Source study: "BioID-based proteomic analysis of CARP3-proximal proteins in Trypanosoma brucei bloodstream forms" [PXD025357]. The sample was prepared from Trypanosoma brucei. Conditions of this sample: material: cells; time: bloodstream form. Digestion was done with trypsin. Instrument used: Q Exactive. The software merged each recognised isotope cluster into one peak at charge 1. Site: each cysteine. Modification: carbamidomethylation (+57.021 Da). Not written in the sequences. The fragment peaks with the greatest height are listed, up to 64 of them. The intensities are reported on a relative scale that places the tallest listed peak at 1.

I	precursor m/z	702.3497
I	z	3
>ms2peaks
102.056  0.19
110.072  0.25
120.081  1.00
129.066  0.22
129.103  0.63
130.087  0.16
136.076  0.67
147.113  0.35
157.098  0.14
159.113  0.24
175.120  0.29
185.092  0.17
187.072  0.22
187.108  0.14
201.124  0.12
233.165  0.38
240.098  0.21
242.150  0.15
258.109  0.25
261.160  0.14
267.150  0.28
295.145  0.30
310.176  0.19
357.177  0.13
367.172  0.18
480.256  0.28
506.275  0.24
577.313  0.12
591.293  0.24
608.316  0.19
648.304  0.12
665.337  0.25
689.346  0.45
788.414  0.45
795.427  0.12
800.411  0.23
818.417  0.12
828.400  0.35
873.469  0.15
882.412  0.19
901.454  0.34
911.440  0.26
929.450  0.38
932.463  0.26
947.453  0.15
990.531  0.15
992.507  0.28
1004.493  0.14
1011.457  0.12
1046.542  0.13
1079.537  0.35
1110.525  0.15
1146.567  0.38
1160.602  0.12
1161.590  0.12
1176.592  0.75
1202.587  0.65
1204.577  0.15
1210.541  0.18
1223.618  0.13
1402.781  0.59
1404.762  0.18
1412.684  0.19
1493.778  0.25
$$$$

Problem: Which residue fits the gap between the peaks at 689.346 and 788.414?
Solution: The distance between the peaks is 99.068, which fits the residue mass of valine (V), 99.068.

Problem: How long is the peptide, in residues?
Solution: Its length is 20 residues.

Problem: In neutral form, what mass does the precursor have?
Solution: 2104.027 Da, from (m/z − 1.00728) × 3.

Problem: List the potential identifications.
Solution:
1) SAAHLQGYTPSGFVNEDAIK [99%]

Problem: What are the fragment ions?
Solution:
immonium E: 102.056
immonium H: 110.072
immonium F: 120.081
y1-H2O: 129.103
y1-NH3: 130.087
immonium Y: 136.076
y1: 147.113
int PS-CO: 157.098
int PS: 185.092
int DA: 187.072
int LQ: 242.150
b4: 367.172
b5: 480.256
b6-NH3: 591.293
b6: 608.316
b7-NH3: 648.304
b7: 665.337
y6: 689.346
y7: 788.414
b8: 828.400
a9: 901.454
b9-H2O: 911.440
b9: 929.450
y9: 992.507
y10: 1079.537
y11: 1176.592

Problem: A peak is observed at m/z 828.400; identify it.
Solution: m/z 828.400: b8, the first 8 residues (SAAHLQGY), charge 1+.

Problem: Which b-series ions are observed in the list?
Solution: b4, b5, b6, b7, b8 and b9.

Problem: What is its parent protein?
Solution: Uncharacterized protein (Tb10.6k15.0690, Q38A10), residues 589 to 608.

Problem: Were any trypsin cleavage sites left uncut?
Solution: It has none.